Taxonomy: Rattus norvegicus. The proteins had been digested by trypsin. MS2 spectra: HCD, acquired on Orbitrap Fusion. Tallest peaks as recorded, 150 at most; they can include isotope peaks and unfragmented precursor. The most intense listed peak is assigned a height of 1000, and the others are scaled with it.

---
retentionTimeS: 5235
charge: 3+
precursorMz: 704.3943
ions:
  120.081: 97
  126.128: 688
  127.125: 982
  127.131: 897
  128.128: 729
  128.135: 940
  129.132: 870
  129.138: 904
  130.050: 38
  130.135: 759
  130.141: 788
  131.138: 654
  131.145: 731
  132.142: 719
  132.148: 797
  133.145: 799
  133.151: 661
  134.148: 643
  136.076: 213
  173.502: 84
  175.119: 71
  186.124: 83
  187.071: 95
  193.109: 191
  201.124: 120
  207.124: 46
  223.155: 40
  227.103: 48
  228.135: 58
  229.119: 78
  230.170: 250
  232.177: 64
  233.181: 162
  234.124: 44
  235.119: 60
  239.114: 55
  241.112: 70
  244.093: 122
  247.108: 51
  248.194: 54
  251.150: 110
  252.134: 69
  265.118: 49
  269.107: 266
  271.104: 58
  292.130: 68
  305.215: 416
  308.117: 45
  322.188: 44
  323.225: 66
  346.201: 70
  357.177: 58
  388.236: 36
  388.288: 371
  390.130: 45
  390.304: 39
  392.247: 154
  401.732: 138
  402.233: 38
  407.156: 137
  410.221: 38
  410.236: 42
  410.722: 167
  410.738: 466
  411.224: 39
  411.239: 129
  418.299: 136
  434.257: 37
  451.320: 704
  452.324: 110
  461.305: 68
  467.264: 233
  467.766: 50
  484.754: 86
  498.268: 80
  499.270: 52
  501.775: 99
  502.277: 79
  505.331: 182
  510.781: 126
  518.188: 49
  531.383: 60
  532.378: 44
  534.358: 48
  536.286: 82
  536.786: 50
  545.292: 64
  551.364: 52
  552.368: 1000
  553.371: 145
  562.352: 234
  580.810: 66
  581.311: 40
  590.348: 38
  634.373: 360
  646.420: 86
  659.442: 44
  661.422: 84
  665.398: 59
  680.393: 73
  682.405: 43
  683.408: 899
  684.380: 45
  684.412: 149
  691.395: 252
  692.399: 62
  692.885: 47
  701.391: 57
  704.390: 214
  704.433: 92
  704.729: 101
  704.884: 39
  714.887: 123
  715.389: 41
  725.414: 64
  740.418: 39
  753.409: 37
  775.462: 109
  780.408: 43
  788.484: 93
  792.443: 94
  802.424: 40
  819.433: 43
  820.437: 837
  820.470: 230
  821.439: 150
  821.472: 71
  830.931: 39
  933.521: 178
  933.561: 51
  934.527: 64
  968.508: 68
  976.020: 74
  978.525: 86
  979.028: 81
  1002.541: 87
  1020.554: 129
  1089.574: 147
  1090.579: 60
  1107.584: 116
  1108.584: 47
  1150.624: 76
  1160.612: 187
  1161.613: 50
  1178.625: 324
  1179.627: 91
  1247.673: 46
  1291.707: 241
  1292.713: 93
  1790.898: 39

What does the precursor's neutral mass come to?
Taking the proton mass 1.00728 off the m/z and then multiplying by 3 gives 2110.161 Da.

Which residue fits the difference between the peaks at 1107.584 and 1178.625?
For a gap of 71.041, the match is alanine (A), with residue mass 71.037.

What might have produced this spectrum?
(tmtpro)-SIEGELSSAIHMTK(tmtpro)
Confidence: almost certain

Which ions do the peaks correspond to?
451.32 (y1) | 552.37 (y2) | 683.41 (y3) | 820.47 (y4) | 410.74 (y4++) | 536.29 (y12+++) | 392.25 (b1) | 505.33 (b2) | 634.37 (b3) | 691.40 (b4) | 820.44 (b5) | 933.52 (b6) | 1020.55 (b7) | 1107.58 (b8) | 1178.63 (b9) | 1291.71 (b10) | 714.89 (b11++) | 780.41 (b12++) | 830.93 (b13++) | 534.36 (y2-H2O) | 665.40 (y3-H2O) | 401.73 (y4-H2O++) | 802.42 (b5-H2O) | 1002.54 (b7-H2O) | 1089.57 (b8-H2O) | 1160.61 (b9-H2O) | 792.44 (a5) | 1150.62 (a9) | 704.39 (parent+++) | 187.07 (int(EG)) | 201.12 (int(LS)) | 223.16 (int(IH-CO)) | 241.11 (int(HM-CO)) | 251.15 (int(IH)) | 269.11 (int(HM)) | 322.19 (int(AIH)) | 305.22 (intact tag) | 126.13 (tag reporter) | 127.13 (tag reporter) | 127.13 (tag reporter) | 128.13 (tag reporter) | 128.14 (tag reporter) | 129.13 (tag reporter) | 129.14 (tag reporter) | 130.14 (tag reporter) | 130.14 (tag reporter) | 131.14 (tag reporter) | 131.15 (tag reporter) | 132.14 (tag reporter) | 132.15 (tag reporter) | 133.15 (tag reporter) | 133.15 (tag reporter) | 134.15 (tag reporter) | 402.23 (y4-H2O++ iso1) | 411.24 (y4++ iso1) | 452.32 (y1 iso1) | 553.37 (y2 iso1) | 684.41 (y3 iso1) | 692.40 (b4 iso1) | 704.73 (parent+++ iso1) | 715.39 (b11++ iso1) | 821.44 (b5 iso1) | 821.47 (y4 iso1) | 934.53 (b6 iso1) | 1090.58 (b8-H2O iso1) | 1108.58 (b8 iso1) | 1161.61 (b9-H2O iso1) | 1179.63 (b9 iso1) | 1292.71 (b10 iso1)